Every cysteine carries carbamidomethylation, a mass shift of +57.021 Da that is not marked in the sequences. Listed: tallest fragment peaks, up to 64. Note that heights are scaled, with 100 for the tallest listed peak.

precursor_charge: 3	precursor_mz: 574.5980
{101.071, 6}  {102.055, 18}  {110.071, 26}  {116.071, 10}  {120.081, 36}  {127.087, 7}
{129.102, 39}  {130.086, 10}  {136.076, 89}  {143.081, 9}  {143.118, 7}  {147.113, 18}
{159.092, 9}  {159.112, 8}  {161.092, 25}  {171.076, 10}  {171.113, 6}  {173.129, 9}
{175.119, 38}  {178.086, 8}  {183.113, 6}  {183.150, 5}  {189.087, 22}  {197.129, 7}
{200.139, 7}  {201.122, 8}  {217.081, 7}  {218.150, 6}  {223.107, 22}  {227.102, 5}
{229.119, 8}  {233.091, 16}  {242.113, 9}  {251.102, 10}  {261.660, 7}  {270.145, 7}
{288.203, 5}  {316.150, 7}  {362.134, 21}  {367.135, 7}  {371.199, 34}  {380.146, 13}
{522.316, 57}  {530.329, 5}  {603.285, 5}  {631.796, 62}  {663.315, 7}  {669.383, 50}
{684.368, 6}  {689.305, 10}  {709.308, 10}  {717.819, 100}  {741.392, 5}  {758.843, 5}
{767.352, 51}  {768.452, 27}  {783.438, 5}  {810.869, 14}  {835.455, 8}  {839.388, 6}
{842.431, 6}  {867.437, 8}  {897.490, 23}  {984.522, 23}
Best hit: TSVGDGYWDLRCHR
Confidence in the match: 99%
Modified residues: only the fixed ones
Calculated monoisotopic mass: 1720.7740 Da
Precursor mass error: -1.1 ppm
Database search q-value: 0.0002
Protein match: Diacylglycerol O-acyltransferase 1 (Dgat1, Q9Z2A7)
Position in protein: 66-79
Taxon: Mus musculus
Residues the ladder does not order: Y7-D9, L10-H13
Peak identities: 110.07 H immonium; 136.08 Y immonium; 159.09 W immonium; 161.09 a2; 171.08 b2-H2O; 175.12 y1; 189.09 b2; 201.12 internal-DL-CO; 229.12 internal-DL; 270.15 b3-H2O; 371.20 y5^2+; 603.29 y8^2+; 631.80 y9^2+; 689.31 y10^2+; 709.31 y11-NH3^2+; 717.82 y11^2+; 741.39 y5; 758.84 y12-NH3^2+; 767.35 y12^2+; 810.87 y13^2+; 839.39 y6-NH3

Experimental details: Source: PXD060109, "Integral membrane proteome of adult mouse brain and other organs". Species sampled: Mus musculus. Experimental condition: genotype: wild type; material: intestine; extract: integral membrane fraction (carbonate-extracted); time: adult. Proteolysis: trypsin.